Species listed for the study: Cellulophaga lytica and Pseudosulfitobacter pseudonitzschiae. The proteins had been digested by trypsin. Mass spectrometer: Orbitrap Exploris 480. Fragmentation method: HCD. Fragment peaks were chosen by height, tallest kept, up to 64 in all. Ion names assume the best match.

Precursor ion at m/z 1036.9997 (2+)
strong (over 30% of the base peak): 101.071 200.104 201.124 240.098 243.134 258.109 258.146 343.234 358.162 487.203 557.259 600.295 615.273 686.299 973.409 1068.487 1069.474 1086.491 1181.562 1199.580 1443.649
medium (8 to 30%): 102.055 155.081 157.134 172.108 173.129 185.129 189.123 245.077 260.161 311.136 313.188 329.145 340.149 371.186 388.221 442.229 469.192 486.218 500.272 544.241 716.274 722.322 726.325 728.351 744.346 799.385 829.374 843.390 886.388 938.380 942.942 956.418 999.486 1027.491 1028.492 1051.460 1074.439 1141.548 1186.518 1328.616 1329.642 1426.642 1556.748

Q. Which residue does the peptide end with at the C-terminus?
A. G, glycine.

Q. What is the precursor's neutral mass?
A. 2071.985 Da, obtained as 2 × (m/z − 1.00728).

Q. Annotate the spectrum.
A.
189.123 → y2
260.161 → y3
388.221 → y4
1329.642 → y12
201.124 → b2
258.146 → b3
500.272 → b5
744.346 → b7
973.409 → b9
1086.491 → b10
1199.580 → b11
1328.616 → b12
1443.649 → b13
1556.748 → b14
728.351 → y7-NH3
726.325 → b7-H2O
1068.487 → b10-H2O
1069.474 → b10-NH3
1181.562 → b11-H2O
1426.642 → b13-NH3
173.129 → a2
1028.492 → p-NH3^2
157.134 → int. AI-CO
172.108 → int. QA-CO
185.129 → int. AI
200.104 → int. QA
240.098 → int. EQ-H2O
243.134 → int. IE
245.077 → int. ED
258.109 → int. EQ
311.136 → int. EQA-H2O
313.188 → int. QAI
329.145 → int. EQA
340.149 → int. IED-H2O
358.162 → int. IED
442.229 → int. LEQA
486.218 → int. DLEQ
487.203 → int. IEDE
101.071 → Imm-Q
102.055 → Imm-E

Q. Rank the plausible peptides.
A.
  SIGIEDENDLIEDLEQAIG	near certain, 99%